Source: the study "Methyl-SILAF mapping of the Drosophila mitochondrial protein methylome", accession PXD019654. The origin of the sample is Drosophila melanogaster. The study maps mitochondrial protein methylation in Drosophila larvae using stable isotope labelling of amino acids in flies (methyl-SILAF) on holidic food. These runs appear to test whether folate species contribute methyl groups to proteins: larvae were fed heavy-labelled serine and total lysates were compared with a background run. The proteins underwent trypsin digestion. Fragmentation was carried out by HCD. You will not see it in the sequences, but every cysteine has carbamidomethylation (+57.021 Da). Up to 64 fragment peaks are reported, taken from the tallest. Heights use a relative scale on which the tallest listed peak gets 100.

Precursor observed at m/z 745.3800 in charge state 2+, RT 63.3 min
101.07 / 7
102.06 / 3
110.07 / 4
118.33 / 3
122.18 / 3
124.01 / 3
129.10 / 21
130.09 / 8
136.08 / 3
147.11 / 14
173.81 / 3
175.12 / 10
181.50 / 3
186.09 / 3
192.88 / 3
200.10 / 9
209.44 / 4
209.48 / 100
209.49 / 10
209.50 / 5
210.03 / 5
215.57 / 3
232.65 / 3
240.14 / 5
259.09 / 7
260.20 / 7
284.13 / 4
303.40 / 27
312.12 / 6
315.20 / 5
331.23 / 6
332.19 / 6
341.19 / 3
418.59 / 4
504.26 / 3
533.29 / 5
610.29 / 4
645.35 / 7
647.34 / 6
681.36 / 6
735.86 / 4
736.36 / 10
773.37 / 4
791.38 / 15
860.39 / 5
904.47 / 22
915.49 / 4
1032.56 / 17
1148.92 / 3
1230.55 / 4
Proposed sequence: EEAQKLEESDALK [99%]
Modifications: none; Calculated monoisotopic mass: 1488.7308 Da; Error: +9.8 ppm; Share of listed intensity explained: 35%; Bonds covered: 8 of 12; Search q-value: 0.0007; Observed mass: 1488.745 Da
Interpreted peaks: immonium Q 101.07, a1 102.06, y1-H2O 129.10, y1-NH3 130.09, y1 147.11, b2 259.09, y2 260.20, b3-H2O 312.12, y3 331.23, y5 533.29, b6-H2O 681.36, y7-H2O 773.37, y7 791.38, y8 904.47, y9 1032.56, b11 1230.55